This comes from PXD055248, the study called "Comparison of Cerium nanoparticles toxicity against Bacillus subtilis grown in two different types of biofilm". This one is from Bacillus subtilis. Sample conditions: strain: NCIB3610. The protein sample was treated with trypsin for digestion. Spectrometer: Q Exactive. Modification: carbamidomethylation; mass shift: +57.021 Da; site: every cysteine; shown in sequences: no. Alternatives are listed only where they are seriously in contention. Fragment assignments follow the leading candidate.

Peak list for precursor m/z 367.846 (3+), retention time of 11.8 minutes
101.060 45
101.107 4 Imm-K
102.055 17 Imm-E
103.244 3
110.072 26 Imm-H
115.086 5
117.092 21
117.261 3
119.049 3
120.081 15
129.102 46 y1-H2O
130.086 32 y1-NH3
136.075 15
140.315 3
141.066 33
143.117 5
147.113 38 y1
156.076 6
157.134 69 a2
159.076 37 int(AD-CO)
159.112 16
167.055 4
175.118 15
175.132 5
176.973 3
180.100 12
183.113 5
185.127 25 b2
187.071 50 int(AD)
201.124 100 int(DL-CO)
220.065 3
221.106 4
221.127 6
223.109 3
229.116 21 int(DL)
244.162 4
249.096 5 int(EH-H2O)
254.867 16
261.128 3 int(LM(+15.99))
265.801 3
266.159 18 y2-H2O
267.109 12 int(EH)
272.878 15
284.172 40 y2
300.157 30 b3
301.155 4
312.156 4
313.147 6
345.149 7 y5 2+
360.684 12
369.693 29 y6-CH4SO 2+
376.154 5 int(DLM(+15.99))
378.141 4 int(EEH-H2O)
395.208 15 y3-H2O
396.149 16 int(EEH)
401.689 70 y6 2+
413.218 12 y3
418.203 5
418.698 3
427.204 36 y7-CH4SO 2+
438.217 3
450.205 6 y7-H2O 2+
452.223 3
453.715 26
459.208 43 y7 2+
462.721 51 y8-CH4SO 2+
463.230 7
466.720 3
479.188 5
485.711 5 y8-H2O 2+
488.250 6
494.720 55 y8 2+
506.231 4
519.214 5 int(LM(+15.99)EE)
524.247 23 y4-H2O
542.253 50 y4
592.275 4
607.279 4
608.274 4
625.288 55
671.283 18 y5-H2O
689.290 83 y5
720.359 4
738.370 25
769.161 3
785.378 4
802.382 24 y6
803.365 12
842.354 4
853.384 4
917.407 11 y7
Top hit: LADLM(+15.99)EEHK (almost certain)
Modified residues: oxidation on M5; Molecular formula: C46H76N12O17S; Theoretical neutral mass: 1100.5172 Da; Bonds covered: 8 of 8; Order taken from the database: none